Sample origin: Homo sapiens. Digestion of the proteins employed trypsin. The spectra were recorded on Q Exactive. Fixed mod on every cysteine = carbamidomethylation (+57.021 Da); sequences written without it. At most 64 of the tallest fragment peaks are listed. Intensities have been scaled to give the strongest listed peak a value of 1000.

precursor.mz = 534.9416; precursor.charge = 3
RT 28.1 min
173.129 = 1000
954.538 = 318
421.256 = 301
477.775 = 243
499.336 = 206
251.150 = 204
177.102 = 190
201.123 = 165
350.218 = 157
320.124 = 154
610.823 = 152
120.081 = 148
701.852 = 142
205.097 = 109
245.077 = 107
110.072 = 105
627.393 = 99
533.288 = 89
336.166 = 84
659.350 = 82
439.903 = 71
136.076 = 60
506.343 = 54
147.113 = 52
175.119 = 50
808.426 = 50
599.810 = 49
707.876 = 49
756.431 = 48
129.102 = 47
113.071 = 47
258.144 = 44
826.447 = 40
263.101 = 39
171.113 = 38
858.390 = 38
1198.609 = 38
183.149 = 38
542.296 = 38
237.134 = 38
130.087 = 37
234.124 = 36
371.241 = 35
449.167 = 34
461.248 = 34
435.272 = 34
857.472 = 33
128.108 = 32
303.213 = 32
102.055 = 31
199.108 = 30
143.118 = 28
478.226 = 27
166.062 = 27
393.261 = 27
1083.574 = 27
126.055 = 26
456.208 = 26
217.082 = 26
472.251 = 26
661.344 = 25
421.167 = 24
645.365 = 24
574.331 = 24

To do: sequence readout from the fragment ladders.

Converting the precursor at m/z 534.9416 (3+) to neutral mass gives 1601.803 Da.

y ions in order from the C-terminus, measured from water plus a proton (19.018):
y1 147.113: +128.095 = K
y2 303.213: +156.100 = R
y4 499.336: +196.123 = maybe P + V; order not shown
y5 627.393: +128.057 = Q
y6 756.431: +129.038 = E
y7 857.472: +101.041 = T
y8 954.538: +97.066 = P
y9 1083.574: +129.036 = E
y10 1198.609: +115.035 = D
MH+ - last y ion: 404.20 = a stretch of undetermined residues

From a start of one proton (1.007), the b ions read from the N-terminal end:
b2 201.123: +200.116 = maybe L/I + S, or T + V; order not shown
b3 258.144: +57.021 = G

Across the two ladders, b 258.144 to the complement of y 1198.609: 147.06 = F

Together the steps give {200.116}GFDEPTEQ{196.123}RK, with each open stretch written as its mass.

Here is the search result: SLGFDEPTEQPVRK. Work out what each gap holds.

Gap 200.116 -> SL (200.116)
Gap 196.123 -> PV (196.121)
Total: 1601.805 Da calculated, 1601.803 Da from the precursor.

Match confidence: 0.99
Fragment ions: {"147.113": "y1", "303.213": "y2", "499.336": "y4", "627.393": "y5", "756.431": "y6", "857.472": "y7", "954.538": "y8", "477.775": "y8++", "1083.574": "y9", "542.296": "y9++", "1198.609": "y10", "599.810": "y10++", "701.852": "y12++", "201.123": "b2", "258.144": "b3", "129.102": "y1-H2O", "130.087": "y1-NH3", "533.288": "y9-H2O++", "173.129": "a2", "143.118": "LG-CO internal", "171.113": "LG internal", "177.102": "GF-CO internal", "199.108": "PT internal", "205.097": "GF internal", "217.082": "DE-CO internal", "245.077": "DE internal", "263.101": "FD internal", "320.124": "GFD internal", "449.167": "GFDE internal", "456.208": "PTEQ internal", "102.055": "Imm-E", "120.081": "Imm-F"}